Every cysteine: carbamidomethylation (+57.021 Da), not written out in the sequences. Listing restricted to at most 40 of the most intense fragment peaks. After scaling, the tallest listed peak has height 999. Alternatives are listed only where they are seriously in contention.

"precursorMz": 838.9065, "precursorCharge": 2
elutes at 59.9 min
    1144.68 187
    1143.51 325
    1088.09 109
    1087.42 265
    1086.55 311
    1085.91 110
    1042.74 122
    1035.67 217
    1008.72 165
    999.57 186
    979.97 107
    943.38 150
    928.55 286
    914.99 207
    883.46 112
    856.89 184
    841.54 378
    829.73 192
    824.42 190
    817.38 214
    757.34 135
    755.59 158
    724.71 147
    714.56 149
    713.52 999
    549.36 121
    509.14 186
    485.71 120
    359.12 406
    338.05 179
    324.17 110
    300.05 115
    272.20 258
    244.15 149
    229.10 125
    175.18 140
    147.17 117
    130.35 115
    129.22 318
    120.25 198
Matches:
1) LSFGEGSASQPAWSPR, high
Modifications: none
Formula: C74H109N21O24
Monoisotopic mass: 1675.7954 Da
Mass error: +1.8 ppm
Backbone bonds with an ion: 9 of 15
From protein: Tol-Pal system protein TolB (tolB, A0AAX3WHL1)
Location: 339-354
Species: Methylorubrum extorquens
Neutral mass: 1675.798 Da
Order not shown by the fragments: L1-E5, P11-W13
Explained peaks:
120.25,Imm-F
175.18,y1
272.20,y2
359.12,y3
713.52,y6
714.56,y6+i
824.42,y7-NH3
841.54,y7
928.55,y8
999.57,y9
1086.55,y10
1087.42,y10+i
1143.51,y11
1144.68,y11+i

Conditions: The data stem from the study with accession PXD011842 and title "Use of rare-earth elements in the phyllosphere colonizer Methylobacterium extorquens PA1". Sample origin: Methylorubrum extorquens PA1. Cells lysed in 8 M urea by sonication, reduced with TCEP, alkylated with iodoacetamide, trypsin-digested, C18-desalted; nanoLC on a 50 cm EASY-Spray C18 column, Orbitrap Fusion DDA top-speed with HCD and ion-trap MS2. Sample conditions: strain: PA1; material: bacterial cells. The protease used was trypsin. Spectra from Orbitrap Fusion, fragmentation method HCD. Expect fragment mass errors of up to 0.5 m/z.